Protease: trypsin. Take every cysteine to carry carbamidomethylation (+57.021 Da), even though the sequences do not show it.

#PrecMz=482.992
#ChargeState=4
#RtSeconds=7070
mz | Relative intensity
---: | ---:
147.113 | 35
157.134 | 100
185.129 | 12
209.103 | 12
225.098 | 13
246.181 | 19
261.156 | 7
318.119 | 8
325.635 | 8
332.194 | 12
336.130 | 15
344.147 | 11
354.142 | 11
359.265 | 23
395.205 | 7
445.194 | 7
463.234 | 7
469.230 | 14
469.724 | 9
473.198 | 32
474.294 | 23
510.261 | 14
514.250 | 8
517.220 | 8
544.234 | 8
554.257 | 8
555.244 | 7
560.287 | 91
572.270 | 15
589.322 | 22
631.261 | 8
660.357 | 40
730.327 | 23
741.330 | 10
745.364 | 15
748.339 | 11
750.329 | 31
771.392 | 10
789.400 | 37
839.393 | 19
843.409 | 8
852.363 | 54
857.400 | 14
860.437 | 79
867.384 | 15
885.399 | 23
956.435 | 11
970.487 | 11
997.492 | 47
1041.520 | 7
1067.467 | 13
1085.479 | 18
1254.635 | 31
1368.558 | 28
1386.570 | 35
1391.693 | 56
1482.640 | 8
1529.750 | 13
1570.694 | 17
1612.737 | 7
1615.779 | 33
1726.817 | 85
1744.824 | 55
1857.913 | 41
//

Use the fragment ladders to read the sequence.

Neutral precursor mass: 1927.939 Da, from m/z 482.992 at charge 4+.

We read the y series from the C-terminus, starting from water plus a proton (19.018):
y1 147.113: +128.095 = K
y2 246.181: +99.068 = V
y3 359.265: +113.084 = L/I
y4 474.294: +115.029 = D
y5 589.322: +115.028 = perhaps D
y6 660.357: +71.035 = A
y7 789.400: +129.043 = E
y8 860.437: +71.037 = A
y9 997.492: +137.055 = H
y? 1254.635: +257.143 = a gap consistent with E + K, or R + T
y? 1391.693: +137.058 = H
y? 1615.779: +224.086 = a gap consistent with H + S
y? 1744.824: +129.045 = E
y? 1857.913: +113.089 = L/I
Remainder from the last y ion to MH+: 71.03 = A

The b series is read from the N-terminus and starts from a proton (1.007):
b2 185.129: +184.122 = a gap consistent with A + L/I
b? 1570.694: +1385.565 = a gap of unknown composition
Whole peptide (MH+, less water) minus the last b ion: 340.24 = a gap of unknown composition

The steps fix ALE[224.086]H[257.143]HAEA[115.028]DLVK, where a mass stands for residues that they leave open. L is written for L/I.

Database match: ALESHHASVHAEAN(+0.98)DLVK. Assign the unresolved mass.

SH accounts for the 224.086 gap (calc. 224.091).
ASV accounts for the 257.143 gap (calc. 257.138).
N(+0.98) accounts for the 115.028 gap (calc. 115.027).
The whole peptide comes to 1927.939 Da, against 1927.939 measured.

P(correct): 99%
Peaks accounted for: 147.11 y1 | 157.13 a2 | 185.13 b2 | 209.10 internal HA | 225.10 internal SH | 246.18 y2 | 336.13 internal ESH-H2O | 344.15 internal N(+0.98)DL | 354.14 internal ESH | 359.27 y3 | 395.21 y7²⁺ | 474.29 y4 | 510.26 y14³⁺ | 589.32 y5 | 660.36 y6 | 771.39 y7-H2O | 789.40 y7 | 843.41 y8-NH3 | 860.44 y8 | 997.49 y9 | 1254.64 y12 | 1391.69 y13 | 1570.69 b15 | 1615.78 y15 | 1726.82 y16-H2O | 1744.82 y16 | 1857.91 y17